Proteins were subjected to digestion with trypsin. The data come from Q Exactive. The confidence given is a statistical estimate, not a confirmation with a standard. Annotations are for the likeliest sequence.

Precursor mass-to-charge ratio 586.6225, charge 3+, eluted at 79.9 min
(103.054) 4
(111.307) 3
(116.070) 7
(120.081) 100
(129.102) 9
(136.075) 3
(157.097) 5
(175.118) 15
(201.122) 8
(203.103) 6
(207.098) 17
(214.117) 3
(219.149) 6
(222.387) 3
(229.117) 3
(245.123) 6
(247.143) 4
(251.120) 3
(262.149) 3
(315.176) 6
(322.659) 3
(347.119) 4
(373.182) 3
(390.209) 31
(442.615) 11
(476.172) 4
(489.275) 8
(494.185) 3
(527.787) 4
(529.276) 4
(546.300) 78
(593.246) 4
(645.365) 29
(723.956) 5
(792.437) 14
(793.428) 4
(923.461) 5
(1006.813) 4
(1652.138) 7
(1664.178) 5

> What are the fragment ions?
175.118 (y1) | 262.149 (y2) | 390.209 (y4) | 489.275 (y5) | 546.300 (y6) | 645.365 (y7) | 792.437 (y8) | 923.461 (y9) | 201.122 (b2) | 245.123 (y2-NH3) | 315.176 (y3-H2O) | 373.182 (y4-NH3) | 529.276 (y6-NH3) | 129.102 (internal-VG-CO) | 157.097 (internal-VG) | 214.117 (internal-GVG) | 219.149 (internal-FV-CO) | 229.117 (internal-VE) | 247.143 (internal-FV) | 347.119 (internal-SGSD) | 120.081 (imm. F)

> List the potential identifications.
ISGSDFVEMFVGVGASR
How sure: very strong, 99%

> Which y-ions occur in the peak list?
y1, y2, y4, y5, y6, y7, y8 and y9.